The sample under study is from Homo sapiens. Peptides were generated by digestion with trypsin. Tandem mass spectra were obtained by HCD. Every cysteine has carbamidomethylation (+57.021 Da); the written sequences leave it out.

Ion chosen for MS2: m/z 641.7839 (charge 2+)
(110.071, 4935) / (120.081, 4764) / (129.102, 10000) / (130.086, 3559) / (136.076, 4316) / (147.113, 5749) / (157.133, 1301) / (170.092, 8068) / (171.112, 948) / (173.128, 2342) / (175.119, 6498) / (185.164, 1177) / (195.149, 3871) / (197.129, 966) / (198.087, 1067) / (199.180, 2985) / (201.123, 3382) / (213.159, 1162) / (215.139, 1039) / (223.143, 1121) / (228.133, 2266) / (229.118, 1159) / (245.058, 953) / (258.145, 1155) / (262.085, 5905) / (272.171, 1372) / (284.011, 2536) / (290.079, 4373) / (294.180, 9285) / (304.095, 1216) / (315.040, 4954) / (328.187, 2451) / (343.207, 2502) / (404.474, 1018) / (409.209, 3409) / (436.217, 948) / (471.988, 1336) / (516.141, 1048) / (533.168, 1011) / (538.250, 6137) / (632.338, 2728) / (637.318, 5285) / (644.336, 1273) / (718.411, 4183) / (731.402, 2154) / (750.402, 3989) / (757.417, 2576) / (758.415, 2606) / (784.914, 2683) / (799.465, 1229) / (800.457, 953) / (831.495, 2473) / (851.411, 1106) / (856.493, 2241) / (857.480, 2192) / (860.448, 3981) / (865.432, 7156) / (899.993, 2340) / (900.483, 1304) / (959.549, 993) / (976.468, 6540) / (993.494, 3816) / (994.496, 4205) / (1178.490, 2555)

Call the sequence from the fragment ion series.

In neutral form, the 2+ precursor at m/z 641.7839 has a mass of 1281.553 Da.

The y series goes from the C-terminus, and its starting value is water plus a proton (19.018):
y1 147.113: +128.095 = K
y2 294.180: +147.067 = F
y3 409.209: +115.029 = D
y4 538.250: +129.041 = E
y5 637.318: +99.068 = V
y6 750.402: +113.084 = L/I
y7 865.432: +115.030 = D
y8 993.494: +128.062 = Q
MH+ minus the last y ion: 289.07 = a gap that could be C(+57.02) + E

b series read N-terminus first; origin at a proton (1.007):
b2 290.079: +289.072 = a gap that could be C(+57.02) + E
b4 533.168: +243.089 = a gap that could be D + Q, or E + N, or G + W

These steps get as far as <gap 289.072>QDLVEDFK, leaving the gaps open. Leu and Ile weigh the same, so both are written L.

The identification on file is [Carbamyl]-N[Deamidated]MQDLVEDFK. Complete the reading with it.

Gap 289.072 -> [Carbamyl]-N[Deamidated]M (289.073)
Whole peptide: calculated 1281.555 Da, measured 1281.553.

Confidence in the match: 99%
Assigned peaks: Imm-F = 120.081; y(1)-H2O = 129.102; y(1)-NH3 = 130.086; y(1) = 147.113; a(2) = 262.085; b(2) = 290.079; y(2) = 294.180; int. DLV = 328.187; y(3) = 409.209; b(4)-NH3 = 516.141; b(4) = 533.168; y(4) = 538.250; y(5) = 637.318; y(6) = 750.402; y(7) = 865.432; y(8)-NH3 = 976.468; y(8) = 993.494; y(8) M+1 = 994.496